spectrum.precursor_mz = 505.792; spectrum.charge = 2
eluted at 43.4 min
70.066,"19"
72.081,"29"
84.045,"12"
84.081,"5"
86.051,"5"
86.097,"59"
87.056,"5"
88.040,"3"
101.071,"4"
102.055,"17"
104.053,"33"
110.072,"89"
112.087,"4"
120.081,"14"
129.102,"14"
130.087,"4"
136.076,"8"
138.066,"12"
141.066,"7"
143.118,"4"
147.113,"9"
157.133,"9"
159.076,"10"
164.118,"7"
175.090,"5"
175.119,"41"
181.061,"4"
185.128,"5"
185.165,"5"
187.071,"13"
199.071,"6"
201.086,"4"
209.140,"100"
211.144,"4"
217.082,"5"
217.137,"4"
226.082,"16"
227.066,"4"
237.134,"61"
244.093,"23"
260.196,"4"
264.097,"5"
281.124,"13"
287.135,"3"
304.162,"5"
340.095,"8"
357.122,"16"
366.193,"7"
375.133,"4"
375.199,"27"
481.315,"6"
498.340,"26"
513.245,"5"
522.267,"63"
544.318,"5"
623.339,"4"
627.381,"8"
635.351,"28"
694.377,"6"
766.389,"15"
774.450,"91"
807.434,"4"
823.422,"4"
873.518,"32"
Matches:
#1 HVFEPIIR (99%)
Calculated mass: 1009.5709 Da | Share of listed intensity explained: 58% | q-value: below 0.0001 | Source protein: Sarcosine oxidase, alpha subunit family (Pden_0515, A1AZD3)
Marked peaks: 70.066 imm(P), 72.081 imm(V), 84.045 imm(E-H2O), 86.097 imm(L/I), 102.055 imm(E), 110.072 imm(H), 112.087 imm(R-NH3), 120.081 imm(F), 175.119 y1, 209.140 a2, 211.144 internal PI, 237.134 b2, 366.193 b3-H2O, 481.315 y4-NH3, 498.340 y4, 513.245 b4, 627.381 y5, 774.450 y6, 873.518 y7

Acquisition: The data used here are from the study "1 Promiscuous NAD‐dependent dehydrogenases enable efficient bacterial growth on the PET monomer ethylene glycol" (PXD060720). Derived from Paracoccus denitrificans SD1. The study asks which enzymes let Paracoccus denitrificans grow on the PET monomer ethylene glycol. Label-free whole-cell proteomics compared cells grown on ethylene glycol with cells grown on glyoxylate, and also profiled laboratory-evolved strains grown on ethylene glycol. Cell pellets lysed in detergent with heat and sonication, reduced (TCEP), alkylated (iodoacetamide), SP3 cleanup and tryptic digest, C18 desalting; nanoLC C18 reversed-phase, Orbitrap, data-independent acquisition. Recorded for this sample: material: cells. Protease: trypsin. The mass spectrometer used was Orbitrap Exploris 480, with HCD as the fragmentation method.